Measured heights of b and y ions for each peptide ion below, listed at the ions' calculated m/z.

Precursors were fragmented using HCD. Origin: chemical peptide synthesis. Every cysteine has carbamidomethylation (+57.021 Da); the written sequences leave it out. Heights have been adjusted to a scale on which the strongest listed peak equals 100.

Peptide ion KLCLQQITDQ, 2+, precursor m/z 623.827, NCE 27
  mass:147.076 intensity:100 ann:y(1)
  mass:242.186 intensity:7 ann:b(2)
  mass:262.103 intensity:74 ann:y(2)
  mass:322.183 intensity:3 ann:b(5)++
  mass:363.151 intensity:46 ann:y(3)
  mass:386.213 intensity:12 ann:b(6)++
  mass:402.217 intensity:8 ann:b(3)
  mass:442.755 intensity:6 ann:b(7)++
  mass:476.235 intensity:11 ann:y(4)
  mass:493.279 intensity:19 ann:b(8)++
  mass:515.301 intensity:10 ann:b(4)
  mass:550.792 intensity:5 ann:b(9)++
  mass:604.294 intensity:7 ann:y(5)
  mass:643.360 intensity:21 ann:b(5)
  mass:732.352 intensity:3 ann:y(6)
  mass:771.418 intensity:33 ann:b(6)
  mass:884.502 intensity:56 ann:b(7)
  mass:985.550 intensity:37 ann:b(8)
  mass:1100.577 intensity:38 ann:b(9)

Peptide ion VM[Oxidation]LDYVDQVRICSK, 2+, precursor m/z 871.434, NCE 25
  mass:247.111 intensity:100 ann:b(2)
  mass:475.222 intensity:33 ann:b(4)
  mass:634.327 intensity:67 ann:y(10)++
  mass:663.361 intensity:33 ann:y(5)
  mass:748.382 intensity:67 ann:y(12)++
  mass:821.900 intensity:67 ann:y(13)++
  mass:890.488 intensity:67 ann:y(7)
  mass:1005.515 intensity:100 ann:y(8)
  mass:1104.583 intensity:33 ann:y(9)
  mass:1267.646 intensity:67 ann:y(10)
  mass:1495.757 intensity:67 ann:y(12)

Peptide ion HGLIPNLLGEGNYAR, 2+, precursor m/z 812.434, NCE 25
  mass:175.119 intensity:2 ann:y(1)
  mass:195.088 intensity:11 ann:b(2)
  mass:308.172 intensity:27 ann:b(3)
  mass:421.256 intensity:67 ann:b(4)
  mass:580.284 intensity:3 ann:y(5)
  mass:602.309 intensity:9 ann:y(11)++
  mass:632.352 intensity:2 ann:b(6)
  mass:658.852 intensity:2 ann:y(12)++
  mass:745.436 intensity:3 ann:b(7)
  mass:766.348 intensity:7 ann:y(7)
  mass:858.520 intensity:3 ann:b(8)
  mass:879.432 intensity:5 ann:y(8)
  mass:992.516 intensity:2 ann:y(9)
  mass:1044.584 intensity:2 ann:b(10)
  mass:1106.559 intensity:2 ann:y(10)
  mass:1203.612 intensity:100 ann:y(11)
  mass:1316.696 intensity:12 ann:y(12)
  mass:1429.780 intensity:8 ann:y(13)
  mass:1449.749 intensity:1 ann:b(14)
  mass:1486.801 intensity:7 ann:y(14)

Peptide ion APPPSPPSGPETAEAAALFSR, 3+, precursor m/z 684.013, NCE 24
  mass:169.097 intensity:16 ann:b(2)
  mass:175.119 intensity:12 ann:y(1)
  mass:262.151 intensity:15 ann:y(2)
  mass:266.150 intensity:4 ann:b(3)
  mass:409.219 intensity:52 ann:y(3)
  mass:432.732 intensity:3 ann:y(8)++
  mass:450.235 intensity:11 ann:b(5)
  mass:468.251 intensity:3 ann:y(9)++
  mass:518.775 intensity:4 ann:y(10)++
  mass:522.303 intensity:59 ann:y(4)
  mass:547.287 intensity:4 ann:b(6)
  mass:593.341 intensity:93 ann:y(5)
  mass:631.822 intensity:6 ann:y(12)++
  mass:660.333 intensity:5 ann:y(13)++
  mass:664.378 intensity:100 ann:y(6)
  mass:735.415 intensity:89 ann:y(7)
  mass:752.376 intensity:4 ann:y(15)++
  mass:800.902 intensity:3 ann:y(16)++
  mass:844.418 intensity:3 ann:y(17)++
  mass:864.457 intensity:84 ann:y(8)
  mass:935.495 intensity:20 ann:y(9)
  mass:941.471 intensity:12 ann:y(19)++
  mass:1014.489 intensity:14 ann:b(11)
  mass:1036.542 intensity:13 ann:y(10)
  mass:1115.537 intensity:9 ann:b(12)
  mass:1186.574 intensity:11 ann:b(13)
  mass:1315.616 intensity:5 ann:b(14)

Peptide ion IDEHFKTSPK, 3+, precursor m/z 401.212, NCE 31
  mass:147.113 intensity:12 ann:y(1)
  mass:229.118 intensity:5 ann:b(2)
  mass:244.166 intensity:57 ann:y(2)
  mass:331.198 intensity:16 ann:y(3)
  mass:354.208 intensity:2 ann:y(6)++
  mass:422.737 intensity:74 ann:y(7)++
  mass:432.245 intensity:18 ann:y(4)
  mass:487.259 intensity:21 ann:y(8)++
  mass:544.772 intensity:100 ann:y(9)++
  mass:560.340 intensity:28 ann:y(5)
  mass:707.409 intensity:59 ann:y(6)
  mass:844.468 intensity:12 ann:y(7)

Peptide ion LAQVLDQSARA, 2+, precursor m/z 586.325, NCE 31
  mass:185.128 intensity:27 ann:b(2)
  mass:246.156 intensity:3 ann:y(2)
  mass:313.187 intensity:66 ann:b(3)
  mass:317.193 intensity:7 ann:y(3)
  mass:404.225 intensity:17 ann:y(4)
  mass:412.255 intensity:20 ann:b(4)
  mass:494.265 intensity:10 ann:y(9)++
  mass:532.284 intensity:33 ann:y(5)
  mass:647.311 intensity:63 ann:y(6)
  mass:760.395 intensity:100 ann:y(7)
  mass:859.463 intensity:66 ann:y(8)
  mass:987.522 intensity:17 ann:y(9)
  mass:1058.559 intensity:9 ann:y(10)

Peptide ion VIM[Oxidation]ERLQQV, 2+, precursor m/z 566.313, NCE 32
  mass:118.086 intensity:8 ann:y(1)
  mass:213.160 intensity:36 ann:b(2)
  mass:246.145 intensity:7 ann:y(2)
  mass:360.195 intensity:8 ann:b(3)
  mass:443.744 intensity:6 ann:b(7)++
  mass:643.389 intensity:9 ann:y(5)
  mass:645.339 intensity:14 ann:b(5)
  mass:758.423 intensity:12 ann:b(6)
  mass:772.431 intensity:34 ann:y(6)
  mass:886.482 intensity:49 ann:b(7)
  mass:919.467 intensity:100 ann:y(7)
  mass:1014.540 intensity:6 ann:b(8)
  mass:1032.551 intensity:8 ann:y(8)

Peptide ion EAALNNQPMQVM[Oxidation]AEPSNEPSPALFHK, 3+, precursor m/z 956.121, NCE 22
  mass:147.113 intensity:3 ann:y(1)
  mass:201.087 intensity:5 ann:b(2)
  mass:272.124 intensity:17 ann:b(3)
  mass:284.172 intensity:2 ann:y(2)
  mass:385.208 intensity:9 ann:b(4)
  mass:431.240 intensity:3 ann:y(3)
  mass:448.753 intensity:4 ann:y(8)++
  mass:499.251 intensity:7 ann:b(5)
  mass:613.294 intensity:5 ann:b(6)
  mass:662.338 intensity:41 ann:y(12)++
  mass:712.414 intensity:4 ann:y(6)
  mass:726.859 intensity:7 ann:y(13)++
  mass:741.353 intensity:16 ann:b(7)
  mass:762.378 intensity:7 ann:y(14)++
  mass:799.446 intensity:2 ann:y(7)
  mass:835.896 intensity:6 ann:y(15)++
  mass:885.430 intensity:4 ann:y(16)++
  mass:896.499 intensity:18 ann:y(8)
  mass:949.459 intensity:4 ann:y(17)++
  mass:1063.506 intensity:100 ann:y(19)++
  mass:1127.535 intensity:16 ann:y(20)++
  mass:1184.557 intensity:24 ann:y(21)++
  mass:1196.573 intensity:3 ann:b(11)
  mass:1241.578 intensity:38 ann:y(22)++
  mass:1298.120 intensity:6 ann:y(23)++
  mass:1323.669 intensity:18 ann:y(12)
  mass:1333.639 intensity:3 ann:y(24)++
  mass:1360.626 intensity:2 ann:b(25)++
  mass:1543.688 intensity:6 ann:b(14)
  mass:1970.858 intensity:2 ann:b(18)

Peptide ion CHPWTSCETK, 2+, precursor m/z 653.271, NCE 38
  mass:147.113 intensity:9 ann:y(1)
  mass:248.160 intensity:17 ann:y(2)
  mass:298.097 intensity:100 ann:b(2)
  mass:377.203 intensity:4 ann:y(3)
  mass:395.150 intensity:3 ann:b(3)
  mass:504.726 intensity:2 ann:y(8)++
  mass:537.234 intensity:13 ann:y(4)
  mass:581.229 intensity:2 ann:b(4)
  mass:624.266 intensity:21 ann:y(5)
  mass:725.313 intensity:25 ann:y(6)
  mass:911.393 intensity:14 ann:y(7)
  mass:1008.445 intensity:49 ann:y(8)

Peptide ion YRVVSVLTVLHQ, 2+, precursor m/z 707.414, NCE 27
  mass:147.076 intensity:16 ann:y(1)
  mass:284.135 intensity:97 ann:y(2)
  mass:320.172 intensity:4 ann:b(2)
  mass:397.219 intensity:28 ann:y(3)
  mass:409.250 intensity:1 ann:b(7)++
  mass:459.774 intensity:6 ann:b(8)++
  mass:496.288 intensity:6 ann:y(4)
  mass:509.308 intensity:6 ann:b(9)++
  mass:518.309 intensity:3 ann:b(4)
  mass:565.850 intensity:7 ann:b(10)++
  mass:597.336 intensity:9 ann:y(5)
  mass:625.883 intensity:2 ann:y(11)++
  mass:634.380 intensity:94 ann:b(11)++
  mass:704.409 intensity:6 ann:b(6)
  mass:710.420 intensity:7 ann:y(6)
  mass:809.488 intensity:2 ann:y(7)
  mass:817.493 intensity:10 ann:b(7)
  mass:896.520 intensity:4 ann:y(8)
  mass:918.541 intensity:13 ann:b(8)
  mass:995.588 intensity:1 ann:y(9)
  mass:1017.609 intensity:36 ann:b(9)
  mass:1094.657 intensity:4 ann:y(10)
  mass:1130.693 intensity:100 ann:b(10)
  mass:1267.752 intensity:7 ann:b(11)

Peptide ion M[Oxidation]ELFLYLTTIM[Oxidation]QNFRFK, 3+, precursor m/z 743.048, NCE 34
  mass:147.113 intensity:24 ann:y(1)
  mass:277.085 intensity:90 ann:b(2)
  mass:294.181 intensity:12 ann:y(2)
  mass:390.169 intensity:100 ann:b(3)
  mass:450.282 intensity:11 ann:y(3)
  mass:597.351 intensity:16 ann:y(4)
  mass:651.337 intensity:16 ann:y(10)++
  mass:707.879 intensity:20 ann:y(11)++
  mass:711.394 intensity:17 ann:y(5)
  mass:789.411 intensity:30 ann:y(12)++
  mass:839.452 intensity:42 ann:y(6)
  mass:845.953 intensity:13 ann:y(13)++
  mass:919.487 intensity:22 ann:y(14)++
  mass:986.488 intensity:48 ann:y(7)
  mass:1099.572 intensity:25 ann:y(8)
  mass:1200.619 intensity:28 ann:y(9)
  mass:1301.667 intensity:46 ann:y(10)
  mass:1414.751 intensity:16 ann:y(11)

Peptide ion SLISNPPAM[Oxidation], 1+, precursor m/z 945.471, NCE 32
  mass:166.053 intensity:2 ann:y(1)
  mass:201.123 intensity:4 ann:b(2)
  mass:237.090 intensity:2 ann:y(2)
  mass:314.207 intensity:2 ann:b(3)
  mass:334.143 intensity:11 ann:y(3)
  mass:431.196 intensity:100 ann:y(4)
  mass:545.239 intensity:2 ann:y(5)

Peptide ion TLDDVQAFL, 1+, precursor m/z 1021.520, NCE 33
  mass:132.102 intensity:4 ann:y(1)
  mass:215.139 intensity:64 ann:b(2)
  mass:279.170 intensity:24 ann:y(2)
  mass:330.166 intensity:27 ann:b(3)
  mass:445.193 intensity:100 ann:b(4)
  mass:478.266 intensity:6 ann:y(4)
  mass:544.261 intensity:24 ann:b(5)
  mass:672.320 intensity:12 ann:b(6)
  mass:743.357 intensity:17 ann:b(7)

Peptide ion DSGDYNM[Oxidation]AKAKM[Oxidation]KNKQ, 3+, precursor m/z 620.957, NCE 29
  mass:147.076 intensity:11 ann:y(1)
  mass:203.066 intensity:35 ann:b(2)
  mass:260.088 intensity:6 ann:b(3)
  mass:275.171 intensity:5 ann:y(2)
  mass:375.115 intensity:12 ann:b(4)
  mass:389.214 intensity:3 ann:y(3)
  mass:396.723 intensity:3 ann:y(6)++
  mass:531.808 intensity:5 ann:y(9)++
  mass:538.178 intensity:3 ann:b(5)
  mass:605.326 intensity:9 ann:y(10)++
  mass:662.347 intensity:27 ann:y(11)++
  mass:743.879 intensity:42 ann:y(12)++
  mass:801.392 intensity:27 ann:y(13)++
  mass:829.903 intensity:100 ann:y(14)++
  mass:857.898 intensity:9 ann:b(15)++
  mass:863.477 intensity:5 ann:y(7)
  mass:873.419 intensity:6 ann:y(15)++